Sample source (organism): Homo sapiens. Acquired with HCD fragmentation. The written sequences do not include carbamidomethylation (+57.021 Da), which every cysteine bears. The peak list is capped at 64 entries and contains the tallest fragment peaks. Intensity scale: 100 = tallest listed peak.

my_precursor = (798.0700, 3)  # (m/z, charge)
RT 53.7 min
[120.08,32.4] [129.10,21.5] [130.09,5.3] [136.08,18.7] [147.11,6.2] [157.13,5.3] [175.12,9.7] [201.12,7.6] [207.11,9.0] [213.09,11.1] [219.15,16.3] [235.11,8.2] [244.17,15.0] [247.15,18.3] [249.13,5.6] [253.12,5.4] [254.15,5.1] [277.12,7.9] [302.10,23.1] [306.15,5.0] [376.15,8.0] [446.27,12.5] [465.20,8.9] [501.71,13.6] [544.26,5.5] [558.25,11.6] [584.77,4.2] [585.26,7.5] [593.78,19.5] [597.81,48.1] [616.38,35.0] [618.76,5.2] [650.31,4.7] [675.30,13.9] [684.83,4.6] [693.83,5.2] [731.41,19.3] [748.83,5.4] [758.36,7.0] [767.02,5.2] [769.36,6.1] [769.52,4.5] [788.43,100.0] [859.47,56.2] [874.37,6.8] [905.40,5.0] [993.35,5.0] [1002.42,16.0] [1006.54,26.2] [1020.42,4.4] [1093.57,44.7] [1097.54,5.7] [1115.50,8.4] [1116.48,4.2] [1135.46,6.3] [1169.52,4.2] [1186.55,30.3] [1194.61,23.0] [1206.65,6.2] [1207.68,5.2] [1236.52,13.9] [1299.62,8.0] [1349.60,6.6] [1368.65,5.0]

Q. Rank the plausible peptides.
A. KQSGEDNQDLAISFAGN[Deamidated]GLSALR
Chance of being right: 99%

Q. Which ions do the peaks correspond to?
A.
788.43,y8
859.47,y9
1093.57,y11
616.38,y6
120.08,Imm-F
1186.55,b11
1006.54,y10
302.10,GED internal
593.78,b11++
731.41,y7
1002.42,b9
501.71,b9++
446.27,y4
558.25,b10++
175.12,y1
207.11,SF-CO internal
1115.50,b10
235.11,SF internal
1299.62,b12
201.12,IS internal
585.26,b11-NH3++
758.36,b14-H2O++
1206.65,y12
693.83,b13++
1368.65,b13-H2O
306.15,SFA internal
650.31,b12++
684.83,b13-H2O++
1169.52,b11-NH3
584.77,b11-H2O++

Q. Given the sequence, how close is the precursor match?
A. Theoretical m/z = 798.0628, thus error = +9.0 ppm.